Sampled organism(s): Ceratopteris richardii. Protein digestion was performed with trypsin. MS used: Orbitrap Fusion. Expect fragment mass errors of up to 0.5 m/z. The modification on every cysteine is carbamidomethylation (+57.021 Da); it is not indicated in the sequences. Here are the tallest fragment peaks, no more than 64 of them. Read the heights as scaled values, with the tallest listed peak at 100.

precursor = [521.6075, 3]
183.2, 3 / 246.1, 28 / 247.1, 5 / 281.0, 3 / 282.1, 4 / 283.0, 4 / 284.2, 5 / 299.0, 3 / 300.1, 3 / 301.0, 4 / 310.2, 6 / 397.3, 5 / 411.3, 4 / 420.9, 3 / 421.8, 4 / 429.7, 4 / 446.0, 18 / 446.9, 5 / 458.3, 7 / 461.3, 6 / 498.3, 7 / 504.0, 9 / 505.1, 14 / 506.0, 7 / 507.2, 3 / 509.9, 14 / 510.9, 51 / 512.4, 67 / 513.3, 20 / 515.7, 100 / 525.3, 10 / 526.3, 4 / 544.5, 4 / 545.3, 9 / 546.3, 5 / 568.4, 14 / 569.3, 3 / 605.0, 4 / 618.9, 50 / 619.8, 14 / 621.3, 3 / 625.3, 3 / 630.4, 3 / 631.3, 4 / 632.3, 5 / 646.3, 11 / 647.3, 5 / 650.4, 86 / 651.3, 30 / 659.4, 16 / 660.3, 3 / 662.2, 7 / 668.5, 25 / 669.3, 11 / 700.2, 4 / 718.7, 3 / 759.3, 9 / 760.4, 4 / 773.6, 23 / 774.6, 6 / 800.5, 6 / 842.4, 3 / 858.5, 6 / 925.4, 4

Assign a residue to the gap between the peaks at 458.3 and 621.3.
The distance between the peaks is 163.0, which fits the residue mass of tyrosine (Y), 163.1.

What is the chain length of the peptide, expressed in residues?
The peptide is 14 residues long.

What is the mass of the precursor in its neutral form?
M = (m/z − 1.00728) × 3 = 1561.801 Da.

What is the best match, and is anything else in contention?
QVVTDVGKDYPDVK
Probability correct: 99%
Alternative assignments: none in contention

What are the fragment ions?
246.1 -> y2, 310.2 -> b3-NH3, 411.3 -> b4-NH3, 446.0 -> y12+++, 458.3 -> y4, 461.3 -> y8++, 510.9 -> y9++, 515.7 -> precursor-H2O+++, 525.3 -> b5-H2O, 568.4 -> y10++, 618.9 -> y11++, 621.3 -> y5, 625.3 -> b6-NH3, 650.4 -> b12-H2O++, 659.4 -> b12++ or y12-H2O++, 668.5 -> y12++

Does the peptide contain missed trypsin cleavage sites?
1, on the C-terminal side of K8.

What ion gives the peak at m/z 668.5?
The ion y12++ gives the peak at m/z 668.5; it corresponds to the last 12 residues (VTDVGKDYPDVK), charge 2+.

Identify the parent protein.
3-isopropylmalate dehydrogenase (KP509_37G068000, A0A8T2Q8P5), residues 268 to 281.